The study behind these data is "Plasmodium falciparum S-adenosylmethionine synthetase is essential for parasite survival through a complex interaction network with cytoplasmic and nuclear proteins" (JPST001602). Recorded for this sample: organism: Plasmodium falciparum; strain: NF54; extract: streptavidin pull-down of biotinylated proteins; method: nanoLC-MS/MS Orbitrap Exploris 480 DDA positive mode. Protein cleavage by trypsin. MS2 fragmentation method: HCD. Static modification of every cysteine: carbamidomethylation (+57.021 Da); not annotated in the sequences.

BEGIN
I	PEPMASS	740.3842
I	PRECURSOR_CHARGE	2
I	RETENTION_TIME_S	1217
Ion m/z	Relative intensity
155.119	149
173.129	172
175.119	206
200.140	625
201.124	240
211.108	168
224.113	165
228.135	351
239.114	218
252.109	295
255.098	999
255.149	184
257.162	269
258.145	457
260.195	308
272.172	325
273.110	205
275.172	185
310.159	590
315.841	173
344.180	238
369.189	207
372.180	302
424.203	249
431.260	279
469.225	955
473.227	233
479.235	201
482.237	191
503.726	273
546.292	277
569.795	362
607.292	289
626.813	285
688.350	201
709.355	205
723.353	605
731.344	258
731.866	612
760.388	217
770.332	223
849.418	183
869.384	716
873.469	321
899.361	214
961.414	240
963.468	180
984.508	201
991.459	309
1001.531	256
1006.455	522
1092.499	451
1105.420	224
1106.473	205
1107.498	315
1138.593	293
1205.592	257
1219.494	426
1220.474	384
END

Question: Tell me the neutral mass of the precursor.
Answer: From (m/z − 1.00728) × 2 we get 1478.754 Da.

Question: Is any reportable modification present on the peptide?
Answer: Nope.

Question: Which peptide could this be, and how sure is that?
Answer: NINHQLENELQK, confident

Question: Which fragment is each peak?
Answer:
| m/z | ion |
|---|---|
| 200.140 | a2 |
| 211.108 | b2-17 |
| 228.135 | b2 |
| 257.162 | y2-18 |
| 258.145 | y2-17 |
| 275.172 | y2 |
| 372.180 | y6-17(2+) |
| 473.227 | b8-18(2+) |
| 479.235 | b4 |
| 482.237 | b8(2+) |
| 569.795 | y9(2+) |
| 607.292 | b5 |
| 626.813 | y10(2+) |
| 731.866 | precursor-17(2+) |
| 760.388 | y6 |
| 849.418 | b7 |
| 873.469 | y7 |
| 963.468 | b8 |
| 984.508 | y8-17 |
| 1001.531 | y8 |
| 1092.499 | b9 |
| 1138.593 | y9 |
| 1205.592 | b10 |

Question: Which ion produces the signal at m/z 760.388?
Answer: At m/z 760.388: y6, corresponding to the last 6 residues (ENELQK), charge 1+.

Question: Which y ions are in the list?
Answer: y2, y6, y7, y8, y9 and y10.

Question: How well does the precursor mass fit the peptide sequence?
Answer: The calculated m/z equals 740.3812; accordingly, the error equals +4.1 ppm.